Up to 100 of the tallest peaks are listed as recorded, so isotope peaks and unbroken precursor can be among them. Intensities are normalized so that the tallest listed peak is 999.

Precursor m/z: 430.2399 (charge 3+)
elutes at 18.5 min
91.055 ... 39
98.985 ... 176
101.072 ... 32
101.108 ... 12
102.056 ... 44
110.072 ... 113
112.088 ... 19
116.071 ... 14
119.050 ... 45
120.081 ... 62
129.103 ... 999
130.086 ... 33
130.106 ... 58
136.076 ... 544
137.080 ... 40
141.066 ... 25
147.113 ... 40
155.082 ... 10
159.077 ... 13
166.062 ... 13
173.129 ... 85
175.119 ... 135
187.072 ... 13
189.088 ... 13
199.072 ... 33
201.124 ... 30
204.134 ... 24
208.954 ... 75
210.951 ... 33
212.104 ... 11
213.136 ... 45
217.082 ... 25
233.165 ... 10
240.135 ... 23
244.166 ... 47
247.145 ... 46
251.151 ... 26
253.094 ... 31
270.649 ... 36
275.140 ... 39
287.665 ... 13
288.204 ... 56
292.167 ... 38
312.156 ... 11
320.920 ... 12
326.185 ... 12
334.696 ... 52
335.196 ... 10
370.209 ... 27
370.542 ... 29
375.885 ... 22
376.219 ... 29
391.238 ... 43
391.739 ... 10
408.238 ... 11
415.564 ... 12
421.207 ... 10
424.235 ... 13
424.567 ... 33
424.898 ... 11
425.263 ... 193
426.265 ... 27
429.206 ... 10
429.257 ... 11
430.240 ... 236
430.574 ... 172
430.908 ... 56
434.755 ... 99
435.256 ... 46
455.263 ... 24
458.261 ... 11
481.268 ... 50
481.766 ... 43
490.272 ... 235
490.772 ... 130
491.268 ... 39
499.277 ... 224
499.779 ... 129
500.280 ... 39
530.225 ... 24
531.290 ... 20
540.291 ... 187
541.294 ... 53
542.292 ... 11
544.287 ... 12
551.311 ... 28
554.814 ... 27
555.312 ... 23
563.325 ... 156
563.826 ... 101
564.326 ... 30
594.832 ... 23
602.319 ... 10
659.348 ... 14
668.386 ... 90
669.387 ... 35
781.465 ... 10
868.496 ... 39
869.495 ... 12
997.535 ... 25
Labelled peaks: 175.119 = y1 +R, 288.204 = y2 +L, 425.263 = y3 +H, 213.136 = y3++, 540.291 = y4 +D, 270.649 = y4++, 668.386 = y5 +K, 334.696 = y5++, 781.465 = y6 +L, 391.238 = y6++, 868.496 = y7 +S, 434.755 = y7++, 499.277 = y8++ +E, 563.325 = y9++ +K, 375.885 = y9+++, 292.167 = b2 +YK, 421.207 = b3 +E, 408.238 = y3-NH3, 326.185 = y5-NH3++, 490.272 = y8-H2O++, 554.814 = y9-NH3++, 275.140 = b2-NH3, 424.235 = precursor-H2O+++, 424.567 = precursor-NH3+++, 430.240 = precursor+++, 173.129 = SL-CO internal, 189.088 = ES-CO internal, 199.072 = ES-H2O internal, 201.124 = SL internal, 217.082 = ES internal, 251.151 = HL internal, 253.094 = DH internal, 458.261 = KESL internal, 101.108 = K immonium, 102.056 = E immonium, 110.072 = H immonium, 112.088 = R-NH3 immonium, 136.076 = Y immonium, 137.080 = Y immonium 13C, 335.196 = y5++ 13C, 376.219 = y9+++ 13C, 391.739 = y6++ 13C, 424.898 = precursor-NH3+++ 13C, 426.265 = y3 13C, 430.574 = precursor+++ 13C, 430.908 = precursor+++ 13C2, 435.256 = y7++ 13C, 490.772 = y8-H2O++ 13C, 499.779 = y8++ 13C, 500.280 = y8++ 13C2, 541.294 = y4 13C, 542.292 = y4 13C2, 555.312 = y9-NH3++ 13C, 563.826 = y9++ 13C, 564.326 = y9++ 13C2, 669.387 = y5 13C, 869.495 = y7 13C
Peptide candidates:
  YKESLKDHLR: 99%
Modified residues: none; Chemical formula: C57H93N17O17; Calculated monoisotopic mass: 1287.6935 Da; Share of listed intensity explained: 64%; Backbone bonds with an ion: 9 of 9; Organism: Homo sapiens; Neutral mass: 1287.698 Da; Stretches of unproven order: none

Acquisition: Sample organism: Homo sapiens. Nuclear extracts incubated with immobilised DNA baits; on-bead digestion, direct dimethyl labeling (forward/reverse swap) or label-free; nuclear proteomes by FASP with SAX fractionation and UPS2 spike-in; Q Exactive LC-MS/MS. Proteins were subjected to digestion with trypsin. The method of fragmentation was HCD.